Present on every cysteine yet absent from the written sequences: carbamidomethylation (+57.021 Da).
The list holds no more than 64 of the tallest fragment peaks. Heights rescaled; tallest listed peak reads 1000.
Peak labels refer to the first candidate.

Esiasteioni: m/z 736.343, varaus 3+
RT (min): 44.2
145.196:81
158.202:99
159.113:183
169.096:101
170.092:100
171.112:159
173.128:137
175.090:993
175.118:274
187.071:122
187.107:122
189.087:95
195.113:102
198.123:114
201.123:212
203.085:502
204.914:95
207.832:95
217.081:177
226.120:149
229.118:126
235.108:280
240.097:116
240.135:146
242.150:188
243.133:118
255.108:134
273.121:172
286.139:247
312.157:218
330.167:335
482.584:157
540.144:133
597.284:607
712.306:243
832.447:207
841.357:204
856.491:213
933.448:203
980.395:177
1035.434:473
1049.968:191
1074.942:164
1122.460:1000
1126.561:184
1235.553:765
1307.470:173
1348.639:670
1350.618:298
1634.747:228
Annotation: 175.12 -> y1+; 597.28 -> y4+; 712.31 -> y5+; 841.36 -> y6+; 1035.43 -> y8+; 1122.46 -> y9+; 1235.55 -> y10+; 1348.64 -> y11+; 203.09 -> b2+; 175.09 -> a2+; 173.13 -> int. IS-CO; 187.07 -> int. EG; 201.12 -> int. IS; 229.12 -> int. VE; 273.12 -> int. AGSG; 286.14 -> int. GVE
Shortlist:
- AMAGSGVEGVIISGHEDCYVR | probable
Molecular formula: C92H147N27O32S2 | Calculated monoisotopic mass: 2206.0147 Da | Species: Madurella mycetomatis

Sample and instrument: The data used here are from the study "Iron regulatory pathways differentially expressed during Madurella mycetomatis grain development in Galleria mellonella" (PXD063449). The sample under study is from Madurella mycetomatis. Experimental condition: strain: MM55; material: mycelia; treatment: iron limitation; time: 7 days; medium: iron-deplete yeast nitrogen base with glucose and glutamine, pH 6.5; extract: SDS lysate, FASP tryptic digest. Proteins were proteolysed with trypsin. Which instrument and fragmentation? Q Exactive and HCD.